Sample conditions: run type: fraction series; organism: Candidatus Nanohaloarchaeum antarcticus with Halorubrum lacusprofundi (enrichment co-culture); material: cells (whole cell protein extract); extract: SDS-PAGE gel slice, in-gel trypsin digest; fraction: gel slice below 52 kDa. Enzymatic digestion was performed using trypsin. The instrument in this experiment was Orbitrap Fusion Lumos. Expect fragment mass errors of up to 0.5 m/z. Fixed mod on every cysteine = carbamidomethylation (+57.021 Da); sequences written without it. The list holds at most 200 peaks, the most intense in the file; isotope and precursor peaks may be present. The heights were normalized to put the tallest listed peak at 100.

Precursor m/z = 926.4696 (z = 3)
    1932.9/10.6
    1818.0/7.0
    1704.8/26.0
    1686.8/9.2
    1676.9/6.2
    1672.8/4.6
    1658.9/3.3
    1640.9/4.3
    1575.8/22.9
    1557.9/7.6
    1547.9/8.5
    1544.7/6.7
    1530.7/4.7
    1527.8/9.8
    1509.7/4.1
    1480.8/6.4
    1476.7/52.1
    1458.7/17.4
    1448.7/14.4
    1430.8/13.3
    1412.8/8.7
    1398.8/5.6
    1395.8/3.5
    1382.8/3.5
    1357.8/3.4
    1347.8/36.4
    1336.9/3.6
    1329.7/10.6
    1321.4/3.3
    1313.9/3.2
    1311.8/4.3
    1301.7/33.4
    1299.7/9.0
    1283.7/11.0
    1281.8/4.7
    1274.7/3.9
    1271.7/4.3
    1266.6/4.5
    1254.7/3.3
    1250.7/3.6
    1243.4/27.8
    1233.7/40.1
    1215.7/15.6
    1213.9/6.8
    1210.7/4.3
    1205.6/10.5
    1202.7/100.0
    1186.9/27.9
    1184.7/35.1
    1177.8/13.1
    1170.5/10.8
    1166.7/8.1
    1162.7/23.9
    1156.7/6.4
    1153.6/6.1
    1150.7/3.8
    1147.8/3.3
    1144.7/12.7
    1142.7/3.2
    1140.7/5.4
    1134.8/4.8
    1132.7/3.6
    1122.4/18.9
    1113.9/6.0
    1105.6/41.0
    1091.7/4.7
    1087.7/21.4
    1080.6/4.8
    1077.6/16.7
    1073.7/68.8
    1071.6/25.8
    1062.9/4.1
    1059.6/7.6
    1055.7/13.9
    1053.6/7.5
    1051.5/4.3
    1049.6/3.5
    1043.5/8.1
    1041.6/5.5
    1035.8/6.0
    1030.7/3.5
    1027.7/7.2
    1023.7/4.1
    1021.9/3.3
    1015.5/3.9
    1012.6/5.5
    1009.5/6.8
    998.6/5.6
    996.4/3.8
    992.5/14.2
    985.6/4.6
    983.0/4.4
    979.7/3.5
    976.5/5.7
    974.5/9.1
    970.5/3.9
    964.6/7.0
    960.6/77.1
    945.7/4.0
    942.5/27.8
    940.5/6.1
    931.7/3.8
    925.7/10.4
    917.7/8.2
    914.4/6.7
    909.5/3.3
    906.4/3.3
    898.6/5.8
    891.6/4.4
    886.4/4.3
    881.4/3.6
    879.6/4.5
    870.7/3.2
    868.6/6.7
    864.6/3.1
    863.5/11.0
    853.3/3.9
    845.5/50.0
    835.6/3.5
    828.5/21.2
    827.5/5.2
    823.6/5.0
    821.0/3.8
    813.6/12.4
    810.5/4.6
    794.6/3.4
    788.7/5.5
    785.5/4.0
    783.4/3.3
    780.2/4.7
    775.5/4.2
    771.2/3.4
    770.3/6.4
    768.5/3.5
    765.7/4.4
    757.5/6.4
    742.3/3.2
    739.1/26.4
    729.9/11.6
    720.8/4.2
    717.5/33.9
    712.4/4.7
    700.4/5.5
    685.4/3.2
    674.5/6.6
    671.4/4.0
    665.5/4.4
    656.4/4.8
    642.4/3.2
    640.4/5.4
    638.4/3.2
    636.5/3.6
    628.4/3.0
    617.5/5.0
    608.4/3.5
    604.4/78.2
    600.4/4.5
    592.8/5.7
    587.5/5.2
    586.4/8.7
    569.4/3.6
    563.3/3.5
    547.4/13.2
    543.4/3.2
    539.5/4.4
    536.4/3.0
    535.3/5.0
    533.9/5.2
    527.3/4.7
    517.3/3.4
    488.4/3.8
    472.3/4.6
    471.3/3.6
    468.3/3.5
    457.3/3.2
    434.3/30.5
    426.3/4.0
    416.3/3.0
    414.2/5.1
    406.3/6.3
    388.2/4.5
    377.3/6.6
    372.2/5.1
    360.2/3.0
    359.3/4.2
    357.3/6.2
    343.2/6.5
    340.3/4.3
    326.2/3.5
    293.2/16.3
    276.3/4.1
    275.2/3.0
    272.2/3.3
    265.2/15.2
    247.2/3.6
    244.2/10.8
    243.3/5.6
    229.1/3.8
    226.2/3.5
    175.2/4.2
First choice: EYIETARELGANEVELDQLGIGTTR
Reliability: firm, 99%
Also possible: none
Chemical formula: C118H193N33O44; Calculated mass: 2776.3879 Da; Precursor error: -0.3 ppm; Explained intensity: 63%; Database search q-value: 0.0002; Precursor neutral mass: 2776.387 Da
Matched peaks: y_1 at 175.2, y_2 at 276.3, y_3 at 377.3, y_4 at 434.3, y_5 at 547.4, y_6 at 604.4, y_7 at 717.5, y_8 at 845.5, y_9 at 960.6, y_10 at 1073.7, y_11 at 1202.7, y_12 at 1301.7, y_13 at 1430.8, y_16 at 1672.8, y_20 2+ at 1071.6, y_21 2+ at 1122.4, y_22 2+ at 1186.9, y_23 2+ at 1243.4, b_2 at 293.2, b_3 at 406.3, b_4 at 535.3, b_7 at 863.5, b_8 at 992.5, b_9 at 1105.6, b_10 at 1162.7, b_11 at 1233.7, b_12 at 1347.8, b_13 at 1476.7, b_13 2+ at 739.1, b_14 at 1575.8, b_15 at 1704.8, b_16 at 1818.0, b_17 at 1932.9, y_4-H2O at 416.3, y_6-H2O at 586.4, y_8-H2O at 827.5, y_9-H2O at 942.5, y_10-H2O at 1055.7, y_11-H2O at 1184.7, y_13-H2O at 1412.8, y_14-NH3 at 1527.8, y_22-H2O 2+ at 1177.8, b_2-H2O at 275.2, b_3-H2O at 388.2, b_4-H2O at 517.3, b_8-H2O at 974.5, b_10-H2O at 1144.7, b_11-H2O at 1215.7, b_12-H2O at 1329.7, b_13-H2O at 1458.7, b_13-H2O 2+ at 729.9, b_15-H2O at 1686.8, a_2 at 265.2, a_9 at 1077.6, a_11 at 1205.6, b_19 2+ or b_9-H2O at 1087.7, b_7 isotope at 864.6